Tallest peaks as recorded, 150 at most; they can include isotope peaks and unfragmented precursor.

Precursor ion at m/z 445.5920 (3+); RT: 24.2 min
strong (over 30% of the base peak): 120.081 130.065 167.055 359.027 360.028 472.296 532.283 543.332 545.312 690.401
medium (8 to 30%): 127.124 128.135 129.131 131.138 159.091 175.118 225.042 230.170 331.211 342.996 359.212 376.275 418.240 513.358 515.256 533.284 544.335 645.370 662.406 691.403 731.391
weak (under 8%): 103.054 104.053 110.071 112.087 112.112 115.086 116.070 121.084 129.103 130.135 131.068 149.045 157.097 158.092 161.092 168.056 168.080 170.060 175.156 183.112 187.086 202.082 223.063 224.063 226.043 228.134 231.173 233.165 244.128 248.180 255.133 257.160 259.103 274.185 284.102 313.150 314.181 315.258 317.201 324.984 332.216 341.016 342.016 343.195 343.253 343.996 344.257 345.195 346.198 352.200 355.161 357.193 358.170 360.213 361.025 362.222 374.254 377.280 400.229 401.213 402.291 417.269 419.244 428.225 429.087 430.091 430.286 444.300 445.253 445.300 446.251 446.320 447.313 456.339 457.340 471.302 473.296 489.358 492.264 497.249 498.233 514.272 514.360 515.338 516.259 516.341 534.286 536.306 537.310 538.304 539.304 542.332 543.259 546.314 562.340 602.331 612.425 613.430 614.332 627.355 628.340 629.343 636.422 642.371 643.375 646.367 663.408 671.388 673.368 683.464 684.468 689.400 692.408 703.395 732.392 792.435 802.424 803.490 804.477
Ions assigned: y1+ +R = 175.118 | y2+ +V = 274.185 | y3+ +G = 331.211 | y4+ +S = 418.240 | y5+ +N = 532.283 | y6+ +L = 645.370 | y7+ +F = 792.435 | b1+ +(tmt)-E = 359.212 | b2+ +L = 472.296 | b3+ +A = 543.332 | b4+ +F = 690.401 | b5+ +L = 803.490 | y1-NH3+ = 158.092 | y2-NH3+ = 257.160 | y3-NH3+ = 314.181 | y4-H2O+ = 400.229 | y4-NH3+ = 401.213 | y5-H2O+ = 514.272 | y5-NH3+ = 515.256 | y6-H2O+ = 627.355 | y6-NH3+ = 628.340 | a3+ = 515.338 | a4+ = 662.406 | int GV-CO = 129.103 | int GV = 157.097 | int NS = 202.082 | int LN = 228.134 | int SGV = 244.128 | int NSG = 259.103 | int NSGV = 358.170 | imm R-NH3 = 112.087 | imm F = 120.081 | tag ion = 230.170 | reporter ion = 127.124 | reporter ion = 128.135 | reporter ion = 129.131 | reporter ion = 130.135 | reporter ion = 131.138 | imm F 13C = 121.084 | tag ion 13C = 231.173 | y3+ 13C = 332.216 | b1+ 13C = 360.213 | y4+ 13C = 419.244 | b2+ 13C = 473.296 | y5-NH3+ 13C = 516.259 | a3+ 13C = 516.341 | y5+ 13C = 533.284 | y5+ 13C2 = 534.286 | b3+ 13C = 544.335 | y6-NH3+ 13C = 629.343 | y6+ 13C = 646.367 | a4+ 13C = 663.408 | b4+ 13C = 691.403 | b4+ 13C2 = 692.408
Assignment: (tmt)-ELAFLNSGVR
Posterior probability: 99%
Other possibilities: none
Calculated monoisotopic mass: 1333.7557 Da
Mass error: -1.1 ppm
Matched intensity: 51%
Cleavages seen: 9 of 9
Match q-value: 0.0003
Species: Qipengyuania flava
Precursor neutral mass: 1333.754 Da

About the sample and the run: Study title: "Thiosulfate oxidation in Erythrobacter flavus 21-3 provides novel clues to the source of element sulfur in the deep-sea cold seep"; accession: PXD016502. In terms of species, the sample is from Qipengyuania flava. Sample conditions: strain: 21-3; genome: CP032228; material: cells; genotype: wild type; medium: 2216E marine broth in artificial seawater. The digest was prepared with trypsin. Instrument: Q Exactive Plus; fragmentation: HCD.